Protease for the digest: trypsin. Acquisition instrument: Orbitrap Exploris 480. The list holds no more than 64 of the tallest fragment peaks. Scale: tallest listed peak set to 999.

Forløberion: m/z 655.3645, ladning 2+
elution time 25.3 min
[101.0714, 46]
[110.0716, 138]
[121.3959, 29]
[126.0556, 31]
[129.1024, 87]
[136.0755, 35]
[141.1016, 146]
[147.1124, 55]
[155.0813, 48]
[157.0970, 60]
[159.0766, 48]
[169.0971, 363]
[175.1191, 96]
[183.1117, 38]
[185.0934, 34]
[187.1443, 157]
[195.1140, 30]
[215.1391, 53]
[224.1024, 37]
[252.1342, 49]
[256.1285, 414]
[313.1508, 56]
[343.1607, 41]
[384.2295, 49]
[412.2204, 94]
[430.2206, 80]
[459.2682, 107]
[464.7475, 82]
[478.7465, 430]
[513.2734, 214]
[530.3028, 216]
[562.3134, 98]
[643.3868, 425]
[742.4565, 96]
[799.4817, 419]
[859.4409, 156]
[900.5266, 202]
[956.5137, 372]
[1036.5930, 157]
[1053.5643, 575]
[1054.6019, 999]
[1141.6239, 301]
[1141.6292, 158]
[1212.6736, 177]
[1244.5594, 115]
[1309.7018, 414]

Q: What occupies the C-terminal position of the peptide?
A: Arginine (R)

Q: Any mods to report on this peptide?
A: Nope.

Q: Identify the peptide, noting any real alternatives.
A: PASPGTGVIAGGAVR
Confidence: confident, 99%

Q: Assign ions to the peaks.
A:
ion	m/z
y1	175.12
y5	459.27
y6	530.30
y7	643.39
y8	742.46
y9	799.48
y10	900.53
y12	1054.60
y13	1141.63
y14	1212.67
b2	169.10
b3	256.13
y6-NH3	513.27
y12-H2O	1036.59
y13-H2O^2	562.31
a2	141.10
int(GV-CO)	129.10
int(PG)	155.08
int(GV)	157.10
int(AS)	159.08
int(SP)	185.09
int(ASPG)	313.15
int(SPGT)	343.16
int(PGTGV)	412.22